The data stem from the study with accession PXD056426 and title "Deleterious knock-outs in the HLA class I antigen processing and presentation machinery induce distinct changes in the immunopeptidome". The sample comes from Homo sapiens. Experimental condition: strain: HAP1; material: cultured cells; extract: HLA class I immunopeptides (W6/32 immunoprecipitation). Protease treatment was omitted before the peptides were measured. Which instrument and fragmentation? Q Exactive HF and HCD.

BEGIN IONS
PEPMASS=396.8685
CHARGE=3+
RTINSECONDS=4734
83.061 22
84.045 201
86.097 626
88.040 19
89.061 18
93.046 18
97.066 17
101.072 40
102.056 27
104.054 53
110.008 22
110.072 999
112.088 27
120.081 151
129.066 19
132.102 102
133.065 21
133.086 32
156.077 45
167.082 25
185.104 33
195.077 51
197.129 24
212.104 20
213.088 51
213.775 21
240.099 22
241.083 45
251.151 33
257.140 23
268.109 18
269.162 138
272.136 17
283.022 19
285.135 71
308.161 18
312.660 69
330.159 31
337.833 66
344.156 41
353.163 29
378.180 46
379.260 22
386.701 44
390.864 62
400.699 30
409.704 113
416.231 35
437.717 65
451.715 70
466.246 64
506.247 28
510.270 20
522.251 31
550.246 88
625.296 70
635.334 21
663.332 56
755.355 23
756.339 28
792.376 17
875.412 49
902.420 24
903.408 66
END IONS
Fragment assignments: 132.102 y1 +L, 269.162 y2 +H, 416.231 y3 +F, 409.704 y6^2 +RDM, 466.246 y7^2 +I, 251.151 y2-18, 400.699 y6-18^2, 522.251 y8-17^2, 240.099 b2-18, 241.083 b2-17, 510.270 b4-17, 625.296 b5-17, 312.660 b5-18^2, 755.355 b6-18, 756.339 b6-17, 378.180 b6-18^2, 902.420 b7-18, 903.408 b7-17, 451.715 b7-18^2, 101.072 a1, 390.864 p-18^3, 257.140 int(FH-28), 272.136 int(RD), 285.135 int(FH), 550.246 int(RDMF), 84.045 immonium E-18, 86.097 immonium L/I, 88.040 immonium D, 102.056 immonium E, 104.054 immonium M, 110.072 immonium H, 112.088 immonium R-17, 120.081 immonium F
Proposed peptide: QEIRDMFHL
Confidence in the match: 99%
Formula: C52H81N15O15S
Theoretical neutral mass: 1187.5757 Da
Explained intensity: 78%
Bonds covered: 5 of 8
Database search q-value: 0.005
Organism: Homo sapiens
Observed mass: 1187.584 Da